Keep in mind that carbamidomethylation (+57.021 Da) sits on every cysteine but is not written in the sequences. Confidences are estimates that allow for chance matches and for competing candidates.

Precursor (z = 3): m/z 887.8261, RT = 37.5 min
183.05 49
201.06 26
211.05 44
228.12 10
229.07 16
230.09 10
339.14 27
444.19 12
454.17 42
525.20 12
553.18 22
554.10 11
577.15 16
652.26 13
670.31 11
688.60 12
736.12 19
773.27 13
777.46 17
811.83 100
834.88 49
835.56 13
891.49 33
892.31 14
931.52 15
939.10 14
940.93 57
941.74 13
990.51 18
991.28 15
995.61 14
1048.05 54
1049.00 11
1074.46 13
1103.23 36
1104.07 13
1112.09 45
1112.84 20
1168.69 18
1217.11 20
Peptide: EVPLQDVVIN[Deamidated]GHPNFIPYALLALK
Confidence: 85%
Molecular formula: C126H197N29O34; Calculated mass: 2660.4578 Da; Mass error: -0.5 ppm; Precursor neutral mass: 2660.456 Da; Residues the ladder does not order: E1-V2, G11-H12, P13-L20, L21-K24
Fragment annotation: 811.83 is y22+++ | 940.93 is y17++ | 1048.05 is y19++ | 834.88 is y15++ | 1112.09 is y20++ | 211.05 is b2-H2O+ | 1103.23 is y20-H2O++ | 891.49 is y16++ | 201.06 is a2+ | 1217.11 is y22++ | 990.51 is y18++ | 1168.69 is y21++ | 777.46 is y14++ | 229.07 is b2+ | 652.26 is b12++ | 444.19 is y4+

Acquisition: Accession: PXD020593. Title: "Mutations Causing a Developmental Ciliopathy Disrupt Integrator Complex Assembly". Organisms in this study: Drosophila melanogaster and Homo sapiens. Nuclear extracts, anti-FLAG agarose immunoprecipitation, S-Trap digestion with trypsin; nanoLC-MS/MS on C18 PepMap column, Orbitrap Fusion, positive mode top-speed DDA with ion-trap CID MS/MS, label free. Sample conditions: strain: S2. The proteins underwent trypsin digestion. Acquired on Orbitrap Fusion. Fragment tolerance: 0.5 m/z.